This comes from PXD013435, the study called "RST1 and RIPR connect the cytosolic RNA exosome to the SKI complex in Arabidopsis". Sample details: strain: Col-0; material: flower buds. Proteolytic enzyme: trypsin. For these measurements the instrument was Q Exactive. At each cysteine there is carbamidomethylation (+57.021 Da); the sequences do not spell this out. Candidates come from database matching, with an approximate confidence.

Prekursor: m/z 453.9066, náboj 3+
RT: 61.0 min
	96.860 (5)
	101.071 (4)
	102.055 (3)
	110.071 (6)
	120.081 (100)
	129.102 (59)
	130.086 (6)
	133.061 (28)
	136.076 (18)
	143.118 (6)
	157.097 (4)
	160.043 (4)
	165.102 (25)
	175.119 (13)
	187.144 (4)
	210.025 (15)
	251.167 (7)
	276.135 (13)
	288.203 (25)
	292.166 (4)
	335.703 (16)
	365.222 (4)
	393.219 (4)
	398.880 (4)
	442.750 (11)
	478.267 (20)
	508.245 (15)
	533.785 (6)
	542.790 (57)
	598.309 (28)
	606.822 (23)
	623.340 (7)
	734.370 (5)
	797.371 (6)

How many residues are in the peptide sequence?
The peptide is 11 residues long.

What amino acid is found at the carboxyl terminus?
That is arginine (R).

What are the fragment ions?
101.071: immonium Q
102.055: immonium E
120.081: immonium F
175.119: y1+
276.135: b2+
288.203: y2+
335.703: y5++
393.219: y6++
442.750: y7++
478.267: y8++
533.785: y9-H2O++
542.790: y9++
598.309: y10-NH3++
606.822: y10++

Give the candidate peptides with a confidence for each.
1. FQEAVDRPEIR	0.99